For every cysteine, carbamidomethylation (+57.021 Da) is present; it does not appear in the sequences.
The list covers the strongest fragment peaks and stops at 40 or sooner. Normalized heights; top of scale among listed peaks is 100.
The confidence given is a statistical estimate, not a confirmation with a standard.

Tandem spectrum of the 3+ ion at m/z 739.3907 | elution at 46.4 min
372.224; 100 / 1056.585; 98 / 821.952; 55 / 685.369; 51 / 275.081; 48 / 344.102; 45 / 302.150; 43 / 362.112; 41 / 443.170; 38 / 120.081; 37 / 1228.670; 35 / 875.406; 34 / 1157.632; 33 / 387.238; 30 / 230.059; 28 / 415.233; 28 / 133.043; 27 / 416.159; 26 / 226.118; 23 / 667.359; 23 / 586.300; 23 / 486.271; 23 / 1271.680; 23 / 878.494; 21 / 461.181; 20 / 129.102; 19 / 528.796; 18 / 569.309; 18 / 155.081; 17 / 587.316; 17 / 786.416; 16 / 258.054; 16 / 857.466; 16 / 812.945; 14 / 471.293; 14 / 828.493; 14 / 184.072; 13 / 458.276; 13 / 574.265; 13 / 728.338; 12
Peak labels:
372.22  y3
471.29  y4
828.49  y7
1056.59  y9
528.80  y9(2+)
1157.63  y10
1228.67  y11
821.95  y15(2+)
878.49  y16(2+)
275.08  b2
362.11  b3
461.18  b4
574.27  b5
728.34  b7
875.41  b8
129.10  y1-H2O
812.95  y15-H2O(2+)
258.05  b2-NH3
344.10  b3-H2O
443.17  b4-H2O
133.04  a1
155.08  int PG
226.12  int PQ
302.15  int PGF
415.23  int LPGF
486.27  int PGFIA
586.30  int PMTQK
587.32  int PGFIAT
685.37  int PMTQKV
120.08  imm F
Possible identities:
1) CNSVLPGFIATPMTQKVPQK (high, 99%)
PTMs: only the fixed ones; Formula: C98H162N26O28S2; Precursor mass error: +0.4 ppm; Cleavages seen: 12 of 19; From protein: (3R)-3-hydroxyacyl-CoA dehydrogenase (HSD17B8, Q92506); Location: 194-213; Measured neutral mass: 2215.150 Da; Order not fixed by the main ion series: C1-N2, P6-G7, P12-M13, T14-K16, P18-K20

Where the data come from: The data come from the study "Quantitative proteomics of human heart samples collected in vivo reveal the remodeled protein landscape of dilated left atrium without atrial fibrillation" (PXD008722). This sample is of Homo sapiens origin. Experimental condition: material: right atrium biopsy; clinical group: mitral valve regurgitation; fraction: 6. Protease: trypsin. The spectra come from Q Exactive, and fragmentation was by HCD.